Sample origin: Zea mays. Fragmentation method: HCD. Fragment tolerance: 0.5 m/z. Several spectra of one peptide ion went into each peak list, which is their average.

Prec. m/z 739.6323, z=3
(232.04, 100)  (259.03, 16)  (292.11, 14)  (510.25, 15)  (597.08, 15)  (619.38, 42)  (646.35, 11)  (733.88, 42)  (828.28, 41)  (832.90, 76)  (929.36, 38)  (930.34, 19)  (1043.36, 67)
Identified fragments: 232.04 [y_2 +GR] | 510.25 [y_4 +YD] | 597.08 [y_5 +S] | 828.28 [y_8 +SSG] | 929.36 [y_9 +T] | 1043.36 [y_10 +N] | 619.38 [y_12^2 +GH] | 259.03 [b_4] | 930.34 [y_9+i]
Candidate: SGGGGGYQSNN[+0.9840]GHNTSSGSYDGR, 0.75; else SGGGGGYQSN[+0.9840]NGHNTSSGSYDGR, 0.10